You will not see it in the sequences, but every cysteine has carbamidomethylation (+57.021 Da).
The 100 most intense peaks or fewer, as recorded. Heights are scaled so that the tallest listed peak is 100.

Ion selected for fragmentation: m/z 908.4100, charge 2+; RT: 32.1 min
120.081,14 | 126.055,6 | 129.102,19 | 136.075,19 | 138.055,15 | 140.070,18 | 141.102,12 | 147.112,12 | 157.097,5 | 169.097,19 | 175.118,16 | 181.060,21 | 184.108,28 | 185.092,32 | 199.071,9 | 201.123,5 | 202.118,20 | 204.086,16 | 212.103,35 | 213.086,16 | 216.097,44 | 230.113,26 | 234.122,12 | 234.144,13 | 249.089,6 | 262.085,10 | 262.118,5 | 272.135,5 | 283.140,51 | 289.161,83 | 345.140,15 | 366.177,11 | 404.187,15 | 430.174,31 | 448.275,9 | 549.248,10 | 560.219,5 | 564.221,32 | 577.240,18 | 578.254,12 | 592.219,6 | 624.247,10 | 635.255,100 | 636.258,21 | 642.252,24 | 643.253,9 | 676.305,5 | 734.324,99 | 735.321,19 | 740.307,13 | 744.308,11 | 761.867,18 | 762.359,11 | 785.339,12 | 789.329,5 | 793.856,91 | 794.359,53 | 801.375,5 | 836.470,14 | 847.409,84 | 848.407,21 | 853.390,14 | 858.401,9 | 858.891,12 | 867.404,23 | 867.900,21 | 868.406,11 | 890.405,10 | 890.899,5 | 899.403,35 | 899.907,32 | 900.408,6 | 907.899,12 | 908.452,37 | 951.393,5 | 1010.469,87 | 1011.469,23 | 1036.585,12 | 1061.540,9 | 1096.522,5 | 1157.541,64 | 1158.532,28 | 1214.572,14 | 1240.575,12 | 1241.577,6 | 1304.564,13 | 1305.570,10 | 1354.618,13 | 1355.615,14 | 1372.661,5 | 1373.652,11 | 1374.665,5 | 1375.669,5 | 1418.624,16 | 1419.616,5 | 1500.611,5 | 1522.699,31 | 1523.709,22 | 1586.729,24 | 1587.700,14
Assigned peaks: y1 175.118 | y2 289.161 | y3 404.187 | y4 564.221 | y5 635.255 | y6 734.324 | y7 847.409 | y8 1010.469 | y9 1157.541 | y10 1304.564 | y11 1418.624 | y13^2+ 793.856 | b2 230.113 | y2-NH3 272.135 | y10-CH4SO 1240.575 | y11-CH4SO 1354.618 | y13-CH4SO 1522.699 | y13-NH3^2+ 785.339 | b2-H2O 212.103 | b2-NH3 213.086 | b6-NH3 642.252 | b7-NH3 789.329 | b8-H2O 951.393 | a2 202.118 | prec-H2O^2+ 899.403 | int(PA-CO) 141.102 | int(PA) 169.097 | int(NM(+15.99)) 262.085 | int(PAN) 283.140 | int(PANM(+15.99)) 430.174 | int(PANM(+15.99)F) 577.240 | int(PANM(+15.99)FY) 740.307 | imm. F 120.081 | imm. Y 136.075 | y5 isotope 636.258 | b6-NH3 isotope 643.253 | y6 isotope 735.321 | y13^2+ isotope 794.359 | y7 isotope 848.407 | prec-H2O^2+ isotope 899.907 | prec-H2O^2+ 2nd isotope 900.408 | y8 isotope 1011.469 | y10-CH4SO isotope 1241.577 | y10 isotope 1305.570 | y11-CH4SO isotope 1355.615 | y11 isotope 1419.616 | y13-CH4SO isotope 1523.709
Sequence: QTPANM(+15.99)FYIVACDNR
Match confidence: confident
Matched intensity: 66%
Species: Homo sapiens

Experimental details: The sample was taken from Homo sapiens. Recorded for this sample: material: urine; clinical group: healthy; extract: protein fraction (ultrafiltration retentate, digested); fraction: fraction 3-5; method: LC-MS/MS, Q Exactive. Fragmentation was done with HCD.